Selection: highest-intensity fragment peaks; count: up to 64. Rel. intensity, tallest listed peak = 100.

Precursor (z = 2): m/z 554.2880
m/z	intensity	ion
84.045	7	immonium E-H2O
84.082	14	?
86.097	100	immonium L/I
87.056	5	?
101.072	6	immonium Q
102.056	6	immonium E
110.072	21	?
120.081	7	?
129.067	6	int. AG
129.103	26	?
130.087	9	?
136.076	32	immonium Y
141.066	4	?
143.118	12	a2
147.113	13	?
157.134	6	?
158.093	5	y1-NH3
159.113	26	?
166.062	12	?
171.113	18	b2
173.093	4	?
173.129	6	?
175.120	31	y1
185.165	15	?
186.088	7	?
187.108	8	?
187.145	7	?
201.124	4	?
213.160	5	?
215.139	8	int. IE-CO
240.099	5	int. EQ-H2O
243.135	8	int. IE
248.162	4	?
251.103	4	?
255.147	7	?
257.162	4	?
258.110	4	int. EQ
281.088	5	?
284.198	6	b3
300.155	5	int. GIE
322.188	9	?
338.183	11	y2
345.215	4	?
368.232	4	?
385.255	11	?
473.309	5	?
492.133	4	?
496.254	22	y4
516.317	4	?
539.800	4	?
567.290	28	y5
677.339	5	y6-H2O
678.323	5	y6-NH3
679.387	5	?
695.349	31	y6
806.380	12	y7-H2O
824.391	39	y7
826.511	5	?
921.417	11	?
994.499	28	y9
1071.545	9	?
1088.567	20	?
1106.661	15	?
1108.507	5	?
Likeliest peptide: IGIEQAGTYR
Confidence: probable, 90%
Alternatives: -
Elemental formula: C48H78N14O16
Precursor mass error: -9.5 ppm
Share of listed intensity explained: 56%
Cleavages seen: 8 of 9
Organism: Sordaria macrospora

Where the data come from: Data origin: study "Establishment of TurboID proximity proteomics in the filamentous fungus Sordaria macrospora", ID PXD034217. Source organism: Sordaria macrospora. Recorded for this sample: material: mycelium; medium: Sordaria Westergaard's medium with 50 nM biotin and 40 mg/L arginine; time: 4 days growth; treatment: biotin boost 10 µM, 30 min; extract: biotin affinity purification (Strep-Tactin). Digest: trypsin. Instrument for these spectra: Q Exactive HF. Peaks come from MaxQuant's processed lists, in which most multiply charged fragments are given as 1+.